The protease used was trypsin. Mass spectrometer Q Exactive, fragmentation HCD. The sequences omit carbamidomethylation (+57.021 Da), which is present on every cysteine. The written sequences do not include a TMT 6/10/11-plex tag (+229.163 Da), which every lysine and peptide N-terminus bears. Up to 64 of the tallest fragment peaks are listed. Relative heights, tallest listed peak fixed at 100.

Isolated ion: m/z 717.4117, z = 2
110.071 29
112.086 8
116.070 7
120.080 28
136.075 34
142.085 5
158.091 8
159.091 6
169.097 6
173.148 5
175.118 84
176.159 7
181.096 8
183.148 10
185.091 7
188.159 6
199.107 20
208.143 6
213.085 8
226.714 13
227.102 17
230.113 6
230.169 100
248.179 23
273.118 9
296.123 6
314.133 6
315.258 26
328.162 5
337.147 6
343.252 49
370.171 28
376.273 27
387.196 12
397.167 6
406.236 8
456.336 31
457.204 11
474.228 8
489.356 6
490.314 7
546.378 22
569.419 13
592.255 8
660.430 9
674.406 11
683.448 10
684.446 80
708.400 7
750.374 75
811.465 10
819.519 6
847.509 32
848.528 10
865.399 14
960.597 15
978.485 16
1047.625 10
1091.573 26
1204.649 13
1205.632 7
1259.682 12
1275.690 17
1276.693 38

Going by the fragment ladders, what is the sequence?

The precursor at m/z 717.4117 with charge 2+ has a neutral mass of 1432.809 Da.

From the C-terminus, the y series, with water plus one proton (19.018) as its origin:
y1 175.118: +156.100 = R
y3 387.196: +212.078 = tentatively D + P, order unknown
y4 474.228: +87.032 = S
y6 750.374: +276.146 = tentatively L/I + Y, order unknown
y7 865.399: +115.025 = D
y8 978.485: +113.086 = L/I
y9 1091.573: +113.088 = L/I
Last y -> MH+ (whole peptide): 342.24 = L/I with the terminal +229.16

b series (read from the N-terminus; start 1.007, a proton):
b1 343.252: +342.245 = L/I with the terminal +229.16
b2 456.336: +113.084 = L/I
b3 569.419: +113.083 = L/I
b4 684.446: +115.027 = D
b5 847.509: +163.063 = Y
b6 960.597: +113.088 = L/I
b7 1047.625: +87.028 = S
From the final b ion to the whole peptide (MH+ minus water): 368.18 = an unread stretch

Together the steps give LLLDYLS{212.078}R, with each open stretch written as its mass. L = Leu or Ile.

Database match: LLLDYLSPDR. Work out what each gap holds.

Gap 212.078 -> PD (212.080)
Peptide mass: 1432.813 Da (calculated).

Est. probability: 99%
Annotated peaks:
  230.169 intact tag
  175.118 y1
  684.446 b4
  750.374 y6
  343.252 b1
  136.075 Imm-Y
  847.509 b5
  456.336 b2
  370.171 y3-NH3
  315.258 a1
  1091.573 y9
  978.485 y8
  960.597 b6
  865.399 y7
  569.419 b3
  387.196 y3
  457.204 y4-NH3
  1047.625 b7
  273.118 y2-NH3
  474.228 y4
  213.085 PD internal
  158.091 y1-NH3
  112.086 Imm-R-NH3
  185.091 SP internal
  708.400 p-H2O++
  819.519 a5